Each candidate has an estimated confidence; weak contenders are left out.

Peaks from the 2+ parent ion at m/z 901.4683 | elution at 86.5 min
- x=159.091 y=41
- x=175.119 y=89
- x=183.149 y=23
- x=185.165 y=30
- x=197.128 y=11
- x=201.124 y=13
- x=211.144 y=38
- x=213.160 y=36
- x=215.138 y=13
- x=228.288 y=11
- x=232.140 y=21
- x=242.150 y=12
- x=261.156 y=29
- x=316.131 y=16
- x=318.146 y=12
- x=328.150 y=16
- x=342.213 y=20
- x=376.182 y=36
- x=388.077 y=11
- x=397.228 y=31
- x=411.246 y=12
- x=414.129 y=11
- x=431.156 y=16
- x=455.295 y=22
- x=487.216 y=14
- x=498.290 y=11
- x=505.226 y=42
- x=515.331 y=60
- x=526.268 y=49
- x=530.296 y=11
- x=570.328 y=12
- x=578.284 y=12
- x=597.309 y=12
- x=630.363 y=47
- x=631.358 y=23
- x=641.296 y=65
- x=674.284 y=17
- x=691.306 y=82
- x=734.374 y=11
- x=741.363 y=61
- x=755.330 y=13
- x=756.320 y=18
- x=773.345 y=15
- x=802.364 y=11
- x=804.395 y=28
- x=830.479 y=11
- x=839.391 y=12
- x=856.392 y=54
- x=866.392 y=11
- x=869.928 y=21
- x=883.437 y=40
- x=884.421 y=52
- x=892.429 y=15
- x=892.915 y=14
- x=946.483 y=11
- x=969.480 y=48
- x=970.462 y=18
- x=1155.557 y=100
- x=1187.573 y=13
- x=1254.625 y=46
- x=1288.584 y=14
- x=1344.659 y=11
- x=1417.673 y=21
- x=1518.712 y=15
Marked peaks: y1 +R at 175.119 | y3 +HV at 411.246 | y5 +GE at 597.309 | y7 +GS at 741.363 | y8 +D at 856.392 | y9 +I at 969.480 | y10 +W at 1155.557 | y10(2+) at 578.284 | y11 +V at 1254.625 | y12 +Y at 1417.673 | y13 +T at 1518.712 | b2 +VL at 213.160 | b5-H2O at 530.296 | a2 at 185.165 | imm. W at 159.091
Peptide call: VLATYVWIDGSGEHVR
How sure: 99%
Modifications: none
Molecular formula: C82H124N22O24
Error: +3.4 ppm

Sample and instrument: This sample is of Bombyx mori origin. Sample conditions: material: whole animal; time: egg, freshly laid (white); stage: egg. Proteolytic enzyme: trypsin. Tandem mass spectra were obtained on Orbitrap Exploris 480 by means of HCD fragmentation.